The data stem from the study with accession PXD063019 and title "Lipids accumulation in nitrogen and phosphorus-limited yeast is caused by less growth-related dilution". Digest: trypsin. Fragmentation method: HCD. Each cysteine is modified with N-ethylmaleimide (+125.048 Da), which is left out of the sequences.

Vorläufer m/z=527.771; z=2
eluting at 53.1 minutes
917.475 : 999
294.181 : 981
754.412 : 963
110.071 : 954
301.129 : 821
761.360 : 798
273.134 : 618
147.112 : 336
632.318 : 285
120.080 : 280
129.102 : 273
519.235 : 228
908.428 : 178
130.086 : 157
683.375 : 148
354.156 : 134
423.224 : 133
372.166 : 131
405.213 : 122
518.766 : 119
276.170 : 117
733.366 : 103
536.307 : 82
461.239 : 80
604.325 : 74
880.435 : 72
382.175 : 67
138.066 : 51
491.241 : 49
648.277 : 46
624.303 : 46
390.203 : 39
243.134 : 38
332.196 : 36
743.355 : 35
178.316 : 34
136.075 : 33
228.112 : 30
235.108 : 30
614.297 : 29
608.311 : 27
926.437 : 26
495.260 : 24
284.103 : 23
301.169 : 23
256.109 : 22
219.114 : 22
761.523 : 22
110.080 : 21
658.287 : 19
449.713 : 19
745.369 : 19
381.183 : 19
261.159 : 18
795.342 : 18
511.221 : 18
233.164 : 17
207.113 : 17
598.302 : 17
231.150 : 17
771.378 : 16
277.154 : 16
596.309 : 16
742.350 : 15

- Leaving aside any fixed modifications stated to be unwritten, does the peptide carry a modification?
  Nope.

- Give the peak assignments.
  917.475 y7
294.181 y2
754.412 y6
110.071 Imm-H
301.129 b2
761.360 b6
273.134 a2
147.112 y1
632.318 b5
120.080 Imm-F
129.102 y1-18
519.235 b4
908.428 b7
130.086 y1-17
683.375 y5
354.156 b3-18
423.224 y3
372.166 b3
405.213 y3-18
518.766 precursor-18^2+
276.170 y2-18
733.366 a6
536.307 y4
461.239 internal AFIE
604.325 a5
880.435 a7
382.175 internal YAF
491.241 a4
390.203 internal FIE
243.134 internal IE
332.196 internal AFI
743.355 b6-18
136.075 Imm-Y
235.108 internal YA
495.260 internal YAFI
219.114 internal AF
381.183 b6^2+
261.159 internal FI
233.164 internal FI-28
207.113 internal YA-28
277.154 y2-17

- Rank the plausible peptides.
  HYAFIEFK
ID confidence: firm

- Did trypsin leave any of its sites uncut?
  None present.

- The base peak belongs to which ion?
  For m/z 917.475, the assignment is y7: the last 7 residues (YAFIEFK), charge 1+.

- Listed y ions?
  y1, y2, y3, y4, y5, y6 and y7.

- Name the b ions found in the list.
  b2, b3, b4, b5, b6 and b7.